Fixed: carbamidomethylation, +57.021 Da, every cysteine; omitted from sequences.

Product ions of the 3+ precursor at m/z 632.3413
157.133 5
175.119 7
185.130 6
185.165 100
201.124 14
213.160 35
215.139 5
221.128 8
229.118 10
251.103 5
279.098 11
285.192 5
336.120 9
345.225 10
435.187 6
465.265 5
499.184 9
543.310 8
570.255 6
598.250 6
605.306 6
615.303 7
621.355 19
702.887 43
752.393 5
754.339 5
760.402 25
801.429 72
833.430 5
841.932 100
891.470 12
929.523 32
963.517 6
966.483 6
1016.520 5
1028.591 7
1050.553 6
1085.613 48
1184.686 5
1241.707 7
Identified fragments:
y1 175.119
a2 185.165
b2 213.160
internal-YD-CO 251.103
internal-YD 279.098
internal-GVK 285.192
internal-DYG 336.120
y3 345.225
internal-DYGV 435.187
y8(2+) 465.265
internal-YDYG 499.184
y10(2+) 543.310
y5 605.306
y12(2+) 621.355
y13(2+) 702.887
y14(2+) 760.402
y7 801.429
y15(2+) 841.932
y16(2+) 891.470
y8 929.523
y9 1028.591
y10 1085.613
y11 1184.686
y12 1241.707
Call: LVYDYGVGVKPVMEGLR [secure]
Modifications: none; Monoisotopic mass: 1894.0023 Da; Precursor error: -0.1 ppm; Explained intensity: 85%; Bonds covered: 13 of 16; Measured neutral mass: 1894.002 Da; Stretches of unproven order: P11-V12, M13-E14, G15-L16

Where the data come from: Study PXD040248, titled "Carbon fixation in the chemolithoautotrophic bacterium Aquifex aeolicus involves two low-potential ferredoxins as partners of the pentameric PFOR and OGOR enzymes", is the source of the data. The sample comes from Aquifex aeolicus. Experimental condition: strain: VF5; material: cells; medium: SME mineral medium with thiosulfate under H2/CO2; time: late exponential phase; extract: total protein extract (5% SDS), S-Trap digestion. Digestion was done with trypsin. Fragmentation was carried out by HCD, with Q Exactive as the instrument.